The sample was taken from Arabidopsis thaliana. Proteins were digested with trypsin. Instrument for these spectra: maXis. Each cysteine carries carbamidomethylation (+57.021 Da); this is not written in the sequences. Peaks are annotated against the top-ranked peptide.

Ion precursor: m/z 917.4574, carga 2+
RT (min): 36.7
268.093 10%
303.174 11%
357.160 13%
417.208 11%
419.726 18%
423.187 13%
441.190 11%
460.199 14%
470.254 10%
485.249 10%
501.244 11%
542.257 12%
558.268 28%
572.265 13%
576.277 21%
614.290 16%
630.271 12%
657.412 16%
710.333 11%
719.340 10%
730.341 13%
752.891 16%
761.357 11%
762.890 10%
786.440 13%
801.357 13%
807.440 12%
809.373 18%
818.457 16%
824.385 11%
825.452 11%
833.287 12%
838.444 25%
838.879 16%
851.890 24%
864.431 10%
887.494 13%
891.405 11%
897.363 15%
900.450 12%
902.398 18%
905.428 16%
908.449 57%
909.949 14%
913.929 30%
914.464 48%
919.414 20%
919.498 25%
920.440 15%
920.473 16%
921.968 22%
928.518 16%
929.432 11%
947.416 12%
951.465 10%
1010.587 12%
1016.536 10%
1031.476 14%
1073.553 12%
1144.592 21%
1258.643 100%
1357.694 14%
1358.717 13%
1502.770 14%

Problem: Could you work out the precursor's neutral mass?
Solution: Subtract 1.00728 from the m/z and multiply the result by 2: 1832.900 Da.

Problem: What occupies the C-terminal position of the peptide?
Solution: That is arginine (R).

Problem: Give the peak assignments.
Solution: y2 +QR at 303.174; y5 +LQL at 657.412; y6 +E at 786.440; y7 +T at 887.494; y8 +E at 1016.536; y9 +G at 1073.553; y10 +A at 1144.592; y12 +GG at 1258.643; y13 +V at 1357.694; y14^2+ +F at 752.891; b7 at 576.277; b10 +GGA at 761.357; b12 +GE at 947.416; b7-18 at 558.268; precursor-18^2+ at 908.449

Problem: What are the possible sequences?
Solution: GTGGGFVGGAGETELQLQR 99%

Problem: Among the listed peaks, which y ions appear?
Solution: y2, y5, y6, y7, y8, y9, y10, y12, y13 and y14.

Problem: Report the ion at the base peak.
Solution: m/z: 1258.643 | Ion: y12 | Description: the last 12 residues (GGAGETELQLQR), charge 1+